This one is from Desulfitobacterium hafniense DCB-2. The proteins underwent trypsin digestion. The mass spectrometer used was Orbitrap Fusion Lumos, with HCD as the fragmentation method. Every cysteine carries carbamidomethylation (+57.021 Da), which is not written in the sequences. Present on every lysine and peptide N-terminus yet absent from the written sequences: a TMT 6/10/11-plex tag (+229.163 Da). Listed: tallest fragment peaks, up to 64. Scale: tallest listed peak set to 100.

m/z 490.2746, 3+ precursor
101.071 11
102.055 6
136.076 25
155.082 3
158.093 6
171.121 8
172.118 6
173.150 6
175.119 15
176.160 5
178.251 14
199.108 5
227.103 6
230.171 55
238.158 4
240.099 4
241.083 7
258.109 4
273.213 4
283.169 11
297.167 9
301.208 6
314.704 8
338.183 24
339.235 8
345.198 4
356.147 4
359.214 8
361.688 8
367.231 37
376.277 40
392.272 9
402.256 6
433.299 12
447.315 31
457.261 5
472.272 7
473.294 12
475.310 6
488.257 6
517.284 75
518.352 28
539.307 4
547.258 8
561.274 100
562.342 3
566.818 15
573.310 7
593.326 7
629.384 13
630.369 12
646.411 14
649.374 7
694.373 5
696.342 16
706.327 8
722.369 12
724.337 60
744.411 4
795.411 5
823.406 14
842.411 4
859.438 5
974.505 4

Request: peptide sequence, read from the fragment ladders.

Precursor m/z 490.2746 at 3+ works out to 1467.802 Da neutral mass.

y series from the C-terminal end, starting value H2O + H+ (19.018):
y1 376.277: +357.259 = K(+229.16)
y2 447.315: +71.038 = A
y3 518.352: +71.037 = A
y4 646.411: +128.059 = Q
Subtract the last y ion from the whole peptide (MH+): 822.40 = an open gap

The b series is read from the N-terminus and starts from a proton (1.007):
b1 359.214: +358.207 = E with the terminal +229.16
b3 561.274: +202.060 = a mass that would fit A + M, or D + S
b4 724.337: +163.063 = Y
b5 823.406: +99.069 = V

Putting the steps together: E{202.060}YVQAAK. This is not a full sequence.

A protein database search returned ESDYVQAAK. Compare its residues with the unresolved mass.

Gap 202.060 -> SD (202.059)
Calculated mass 1467.798 Da; observed 1467.802 Da.

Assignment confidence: very high, 99%
Peaks accounted for: 101.07 [Q immonium], 102.06 [E immonium], 136.08 [Y immonium], 230.17 [whole tag], 359.21 [b1], 376.28 [y1], 447.32 [y2], 518.35 [y3], 561.27 [b3], 629.38 [y4-NH3], 646.41 [y4], 696.34 [a4], 706.33 [b4-H2O], 724.34 [b4], 795.41 [a5], 823.41 [b5]